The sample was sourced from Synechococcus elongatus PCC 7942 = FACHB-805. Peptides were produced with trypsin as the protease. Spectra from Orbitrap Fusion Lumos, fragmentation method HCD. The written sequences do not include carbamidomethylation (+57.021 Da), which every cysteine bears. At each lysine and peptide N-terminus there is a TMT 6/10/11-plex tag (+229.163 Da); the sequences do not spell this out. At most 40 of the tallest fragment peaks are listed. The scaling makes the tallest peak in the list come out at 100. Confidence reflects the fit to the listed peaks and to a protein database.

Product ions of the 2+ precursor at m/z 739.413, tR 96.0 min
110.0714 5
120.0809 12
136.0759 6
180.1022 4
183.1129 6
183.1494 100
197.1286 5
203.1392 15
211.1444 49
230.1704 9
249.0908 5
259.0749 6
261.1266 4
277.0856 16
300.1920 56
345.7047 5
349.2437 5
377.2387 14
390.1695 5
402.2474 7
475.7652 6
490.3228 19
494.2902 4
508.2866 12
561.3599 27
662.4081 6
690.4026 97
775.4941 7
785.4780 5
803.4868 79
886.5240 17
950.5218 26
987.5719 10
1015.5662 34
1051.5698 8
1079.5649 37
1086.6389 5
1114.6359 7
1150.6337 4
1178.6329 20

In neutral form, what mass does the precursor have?
Take the m/z, subtract 1.00728, multiply what remains by 2, and you get 1476.811 Da.

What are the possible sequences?
FLAELM(+15.99)EVPIA (0.99)

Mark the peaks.
120.0809 imm. F, 183.1494 int PI-28, 197.1286 int VP, 203.1392 y2, 211.1444 int PI, 230.1704 whole tag, 249.0908 int M(+15.99)E-28, 259.0749 int M(+15.99)E-18, 261.1266 int LM(+15.99), 277.0856 int M(+15.99)E, 300.1920 y3, 349.2437 a1, 377.2387 b1, 390.1695 int ELM(+15.99), 490.3228 b2, 561.3599 b3, 662.4081 a4, 690.4026 b4, 775.4941 a5, 785.4780 b5-18, 803.4868 b5, 886.5240 b6-64, 950.5218 b6, 1015.5662 b7-64, 1051.5698 a7, 1079.5649 b7, 1114.6359 b8-64, 1150.6337 a8, 1178.6329 b8

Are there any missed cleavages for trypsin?
Missed cleavages: none.

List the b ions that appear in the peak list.
b1, b2, b3, b4, b5, b6, b7 and b8.

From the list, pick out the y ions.
y2 and y3.

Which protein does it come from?
Adenylosuccinate synthetase (purA, Q31KI0), residues 399 to 409; number of other genes with the same peptide: 1.